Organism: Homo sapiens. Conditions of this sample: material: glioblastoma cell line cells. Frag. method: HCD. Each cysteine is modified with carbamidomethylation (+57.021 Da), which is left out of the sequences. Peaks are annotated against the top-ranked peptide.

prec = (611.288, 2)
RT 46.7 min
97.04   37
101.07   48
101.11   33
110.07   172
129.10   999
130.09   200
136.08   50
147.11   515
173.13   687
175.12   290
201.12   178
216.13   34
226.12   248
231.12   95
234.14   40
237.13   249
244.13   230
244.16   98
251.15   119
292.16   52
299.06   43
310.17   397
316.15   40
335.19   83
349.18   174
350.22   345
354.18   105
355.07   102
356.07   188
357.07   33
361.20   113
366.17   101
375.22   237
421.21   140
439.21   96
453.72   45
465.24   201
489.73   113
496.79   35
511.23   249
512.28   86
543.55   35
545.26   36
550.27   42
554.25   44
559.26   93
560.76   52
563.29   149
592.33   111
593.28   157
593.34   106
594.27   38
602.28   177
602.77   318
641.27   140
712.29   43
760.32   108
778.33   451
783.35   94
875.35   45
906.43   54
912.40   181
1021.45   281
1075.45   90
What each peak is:
ion	m/z
y1+ +K	147.11
y2+ +Y	310.17
y3+ +E	439.21
y4+ +D	554.25
y5+ +S	641.27
y6+ +H	778.33
y7+ +K	906.43
y7++	453.72
y8+ +D	1021.45
y8++	511.23
y9++ +V	560.76
b2+ +TV	201.12
b3+ +D	316.15
b7+	783.35
b8+ +E	912.40
b9+ +Y	1075.45
y1-H2O+	129.10
y1-NH3+	130.09
y2-H2O+	292.16
y3-H2O+	421.21
y6-H2O+	760.32
b5-H2O+	563.29
a2+	173.13
parent-H2O++	602.28
parent-NH3++	602.77
int DK-CO	216.13
int DK	244.13
immonium K	101.11
immonium H	110.07
immonium Y	136.08
Best match: TVDKHSDEYK (99%)
Monoisotopic mass: 1220.5673 Da
Intensity explained: 62%
Backbone bonds with an ion: 9 of 9
Precursor neutral mass: 1220.561 Da
Order not fixed by the main ion series: none